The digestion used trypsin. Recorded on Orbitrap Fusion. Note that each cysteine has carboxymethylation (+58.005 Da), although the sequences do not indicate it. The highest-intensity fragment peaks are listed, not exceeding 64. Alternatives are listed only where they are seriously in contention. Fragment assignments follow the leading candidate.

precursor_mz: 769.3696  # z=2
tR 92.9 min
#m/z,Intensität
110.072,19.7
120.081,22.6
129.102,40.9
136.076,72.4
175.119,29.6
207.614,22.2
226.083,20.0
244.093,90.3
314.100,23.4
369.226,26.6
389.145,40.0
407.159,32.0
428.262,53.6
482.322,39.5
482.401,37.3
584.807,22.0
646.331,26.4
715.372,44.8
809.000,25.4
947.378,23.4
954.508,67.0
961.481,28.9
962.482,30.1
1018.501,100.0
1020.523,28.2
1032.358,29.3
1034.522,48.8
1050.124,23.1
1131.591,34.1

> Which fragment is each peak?
y1 = 175.119, y4 = 428.262, y6 = 646.331, y9 = 961.481, y10 = 1018.501, y11 = 1131.591, b2 = 244.093, b3 = 407.159, y10-64 = 954.508, b2-18 = 226.083, b3-18 = 389.145, Imm-Y = 136.076, y9+i = 962.482

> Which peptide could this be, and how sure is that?
ENYLGN[Deamidated]SLM[Oxidation]APVGR
How sure: 0.95

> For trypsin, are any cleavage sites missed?
It has none.

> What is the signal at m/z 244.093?
m/z 244.093 = b2; the first 2 residues (EN), charge 1+.